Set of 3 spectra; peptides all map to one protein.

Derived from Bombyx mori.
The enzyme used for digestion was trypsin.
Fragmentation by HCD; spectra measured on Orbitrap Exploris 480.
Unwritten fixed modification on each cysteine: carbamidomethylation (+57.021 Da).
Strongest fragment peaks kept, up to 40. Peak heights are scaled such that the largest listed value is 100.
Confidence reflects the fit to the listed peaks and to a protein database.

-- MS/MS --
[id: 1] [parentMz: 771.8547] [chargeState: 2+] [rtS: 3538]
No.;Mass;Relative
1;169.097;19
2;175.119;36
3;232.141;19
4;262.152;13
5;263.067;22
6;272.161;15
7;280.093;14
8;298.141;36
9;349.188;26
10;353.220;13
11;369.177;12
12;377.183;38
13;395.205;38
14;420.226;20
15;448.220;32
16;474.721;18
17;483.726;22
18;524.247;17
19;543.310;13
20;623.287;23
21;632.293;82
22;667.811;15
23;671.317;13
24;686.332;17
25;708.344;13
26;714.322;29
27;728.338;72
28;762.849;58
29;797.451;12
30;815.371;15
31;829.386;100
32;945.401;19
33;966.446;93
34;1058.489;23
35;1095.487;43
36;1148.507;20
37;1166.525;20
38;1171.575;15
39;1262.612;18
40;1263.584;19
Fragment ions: internal-PA at 169.10; y1 at 175.12; y2 at 232.14; internal-PAE at 298.14; a4 at 349.19; internal-APAE at 369.18; b4 at 377.18; y3 at 395.21; a5 at 420.23; b5 at 448.22; y8-H2O^2+ at 474.72; y8^2+ at 483.73; y4 at 524.25; y11-H2O^2+ at 623.29; y11^2+ at 632.29; y12^2+ at 667.81; y5 at 671.32; a7 at 686.33; b7 at 714.32; y6 at 728.34; prec-H2O^2+ at 762.85; b8 at 815.37; y7 at 829.39; y8 at 966.45; y9 at 1095.49; b11 at 1148.51; y10 at 1166.53; y11 at 1263.58
Putative peptide: [Gln->pyro-Glu]-QPAPAEHTGFEYGR
Confidence in the match: 99%

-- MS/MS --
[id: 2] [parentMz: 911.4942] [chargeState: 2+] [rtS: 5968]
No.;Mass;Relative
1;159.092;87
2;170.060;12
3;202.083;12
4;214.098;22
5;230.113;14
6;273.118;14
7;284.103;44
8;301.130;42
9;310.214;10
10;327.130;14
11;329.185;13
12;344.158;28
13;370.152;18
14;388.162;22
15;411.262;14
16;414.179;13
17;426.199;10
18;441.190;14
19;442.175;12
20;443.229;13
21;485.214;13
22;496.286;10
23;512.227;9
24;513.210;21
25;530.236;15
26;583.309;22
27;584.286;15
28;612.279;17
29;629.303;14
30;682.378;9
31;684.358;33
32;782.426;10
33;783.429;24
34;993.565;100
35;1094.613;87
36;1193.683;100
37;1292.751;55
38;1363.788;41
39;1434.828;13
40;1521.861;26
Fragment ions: Imm-W at 159.09; internal-NS at 202.08; internal-SAA at 230.11; internal-NSA at 273.12; b2-NH3 at 284.10; b2 at 301.13; internal-PIV at 310.21; internal-SAAV at 329.19; internal-NSAA at 344.16; b3-H2O at 370.15; b3 at 388.16; internal-VTPI at 411.26; b4-H2O at 441.19; b4-NH3 at 442.18; b5-H2O at 512.23; b5-NH3 at 513.21; b5 at 530.24; y5 at 583.31; b6-NH3 at 612.28; b6 at 629.30; y6 at 684.36; y7 at 783.43; y9 at 993.57; y10 at 1094.61; y11 at 1193.68; y12 at 1292.75; y13 at 1363.79; y14 at 1434.83; y15 at 1521.86
Putative peptide: WNSAAVVTPIVTSTTFK
Confidence in the match: 99%

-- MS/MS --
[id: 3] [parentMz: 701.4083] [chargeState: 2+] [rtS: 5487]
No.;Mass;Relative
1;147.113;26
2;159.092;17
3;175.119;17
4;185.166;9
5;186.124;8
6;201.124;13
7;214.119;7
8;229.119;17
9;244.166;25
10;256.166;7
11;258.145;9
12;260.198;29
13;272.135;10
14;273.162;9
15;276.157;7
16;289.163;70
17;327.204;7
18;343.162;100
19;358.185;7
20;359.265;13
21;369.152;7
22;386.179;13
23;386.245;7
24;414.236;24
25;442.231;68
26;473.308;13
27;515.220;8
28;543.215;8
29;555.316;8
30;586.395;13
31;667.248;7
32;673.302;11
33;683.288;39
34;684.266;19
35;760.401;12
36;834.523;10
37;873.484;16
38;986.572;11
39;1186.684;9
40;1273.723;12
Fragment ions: y1 at 147.11; Imm-W at 159.09; y2-H2O at 258.15; y2 at 276.16; b10-NH3^2+ at 555.32; y6 at 760.40; y7 at 873.48; y8 at 986.57; y10 at 1186.68; y11 at 1273.72
Putative peptide: KSSLIIANWLEK
Confidence in the match: 99%

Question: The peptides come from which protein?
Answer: cystathionine gamma-lyase (692801, Q2F6B7).

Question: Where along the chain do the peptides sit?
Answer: WNSAAVVTPIVTSTTFK (27-43), QPAPAEHTGFEYGR (44-57), KSSLIIANWLEK (266-277).

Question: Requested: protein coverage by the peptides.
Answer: 11% of the protein: 43 of 393 residues.